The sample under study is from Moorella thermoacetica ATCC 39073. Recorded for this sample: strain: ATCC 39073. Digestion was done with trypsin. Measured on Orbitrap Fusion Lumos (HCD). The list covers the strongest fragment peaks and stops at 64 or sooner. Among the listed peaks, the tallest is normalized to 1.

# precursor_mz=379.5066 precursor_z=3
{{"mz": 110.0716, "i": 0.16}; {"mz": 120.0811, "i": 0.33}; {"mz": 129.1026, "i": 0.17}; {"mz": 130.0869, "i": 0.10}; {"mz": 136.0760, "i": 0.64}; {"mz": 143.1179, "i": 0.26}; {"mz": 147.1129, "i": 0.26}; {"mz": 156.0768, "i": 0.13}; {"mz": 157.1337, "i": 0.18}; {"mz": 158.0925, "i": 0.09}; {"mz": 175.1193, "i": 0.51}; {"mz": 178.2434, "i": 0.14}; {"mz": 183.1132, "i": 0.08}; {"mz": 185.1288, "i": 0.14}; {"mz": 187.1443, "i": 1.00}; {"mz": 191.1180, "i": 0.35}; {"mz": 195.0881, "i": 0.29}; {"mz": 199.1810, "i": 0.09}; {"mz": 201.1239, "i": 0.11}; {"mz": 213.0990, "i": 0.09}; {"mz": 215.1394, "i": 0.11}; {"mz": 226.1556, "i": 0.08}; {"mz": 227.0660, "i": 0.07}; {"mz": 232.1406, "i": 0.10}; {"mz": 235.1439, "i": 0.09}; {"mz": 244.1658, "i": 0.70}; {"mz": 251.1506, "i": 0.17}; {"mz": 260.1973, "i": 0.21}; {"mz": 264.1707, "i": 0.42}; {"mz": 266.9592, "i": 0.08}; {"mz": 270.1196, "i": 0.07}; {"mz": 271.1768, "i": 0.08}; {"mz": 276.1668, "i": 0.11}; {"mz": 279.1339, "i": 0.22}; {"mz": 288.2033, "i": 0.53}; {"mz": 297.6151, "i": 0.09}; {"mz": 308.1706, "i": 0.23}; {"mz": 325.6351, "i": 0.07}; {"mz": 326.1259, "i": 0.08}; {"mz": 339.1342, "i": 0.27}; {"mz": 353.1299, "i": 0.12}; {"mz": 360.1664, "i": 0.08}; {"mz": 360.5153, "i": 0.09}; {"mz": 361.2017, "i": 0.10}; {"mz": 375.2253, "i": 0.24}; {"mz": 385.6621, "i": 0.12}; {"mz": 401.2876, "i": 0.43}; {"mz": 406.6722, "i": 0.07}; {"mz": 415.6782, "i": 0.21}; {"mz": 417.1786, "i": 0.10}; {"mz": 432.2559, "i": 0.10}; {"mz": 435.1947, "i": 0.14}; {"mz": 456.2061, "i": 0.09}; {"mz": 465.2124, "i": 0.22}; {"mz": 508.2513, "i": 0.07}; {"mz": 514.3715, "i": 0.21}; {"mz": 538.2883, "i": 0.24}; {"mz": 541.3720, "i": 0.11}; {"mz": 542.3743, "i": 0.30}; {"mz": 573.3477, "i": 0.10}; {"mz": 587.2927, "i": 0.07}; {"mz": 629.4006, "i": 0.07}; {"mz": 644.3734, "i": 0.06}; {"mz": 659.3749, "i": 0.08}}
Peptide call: YVFAGEGVTR + a calcium ion in place of two protons (+37.947 Da) (site open)
Est. probability: 35%
Measured neutral mass: 1135.498 Da
Matched peaks:
{{"mz": 110.0716, "i": 0.16} = unknown; {"mz": 120.0811, "i": 0.33} = imm. F; {"mz": 129.1026, "i": 0.17} = unknown; {"mz": 130.0869, "i": 0.10} = unknown; {"mz": 136.0760, "i": 0.64} = imm. Y; {"mz": 143.1179, "i": 0.26} = unknown; {"mz": 147.1129, "i": 0.26} = unknown; {"mz": 156.0768, "i": 0.13} = unknown; {"mz": 157.1337, "i": 0.18} = unknown; {"mz": 158.0925, "i": 0.09} = y(1)-NH3; {"mz": 175.1193, "i": 0.51} = y(1); {"mz": 178.2434, "i": 0.14} = unknown; {"mz": 183.1132, "i": 0.08} = unknown; {"mz": 185.1288, "i": 0.14} = unknown; {"mz": 187.1443, "i": 1.00} = unknown; {"mz": 191.1180, "i": 0.35} = unknown; {"mz": 195.0881, "i": 0.29} = unknown; {"mz": 199.1810, "i": 0.09} = unknown; {"mz": 201.1239, "i": 0.11} = unknown; {"mz": 213.0990, "i": 0.09} = unknown; {"mz": 215.1394, "i": 0.11} = unknown; {"mz": 226.1556, "i": 0.08} = unknown; {"mz": 227.0660, "i": 0.07} = unknown; {"mz": 232.1406, "i": 0.10} = unknown; {"mz": 235.1439, "i": 0.09} = a(2); {"mz": 244.1658, "i": 0.70} = unknown; {"mz": 251.1506, "i": 0.17} = unknown; {"mz": 260.1973, "i": 0.21} = unknown; {"mz": 264.1707, "i": 0.42} = unknown; {"mz": 266.9592, "i": 0.08} = unknown; {"mz": 270.1196, "i": 0.07} = unknown; {"mz": 271.1768, "i": 0.08} = unknown; {"mz": 276.1668, "i": 0.11} = y(2); {"mz": 279.1339, "i": 0.22} = unknown; {"mz": 288.2033, "i": 0.53} = unknown; {"mz": 297.6151, "i": 0.09} = unknown; {"mz": 308.1706, "i": 0.23} = unknown; {"mz": 325.6351, "i": 0.07} = unknown; {"mz": 326.1259, "i": 0.08} = unknown; {"mz": 339.1342, "i": 0.27} = unknown; {"mz": 353.1299, "i": 0.12} = unknown; {"mz": 360.1664, "i": 0.08} = unknown; {"mz": 360.5153, "i": 0.09} = unknown; {"mz": 361.2017, "i": 0.10} = unknown; {"mz": 375.2253, "i": 0.24} = unknown; {"mz": 385.6621, "i": 0.12} = unknown; {"mz": 401.2876, "i": 0.43} = unknown; {"mz": 406.6722, "i": 0.07} = unknown; {"mz": 415.6782, "i": 0.21} = unknown; {"mz": 417.1786, "i": 0.10} = unknown; {"mz": 432.2559, "i": 0.10} = y(4); {"mz": 435.1947, "i": 0.14} = unknown; {"mz": 456.2061, "i": 0.09} = unknown; {"mz": 465.2124, "i": 0.22} = unknown; {"mz": 508.2513, "i": 0.07} = unknown; {"mz": 514.3715, "i": 0.21} = unknown; {"mz": 538.2883, "i": 0.24} = unknown; {"mz": 541.3720, "i": 0.11} = unknown; {"mz": 542.3743, "i": 0.30} = unknown; {"mz": 573.3477, "i": 0.10} = unknown; {"mz": 587.2927, "i": 0.07} = unknown; {"mz": 629.4006, "i": 0.07} = unknown; {"mz": 644.3734, "i": 0.06} = unknown; {"mz": 659.3749, "i": 0.08} = unknown}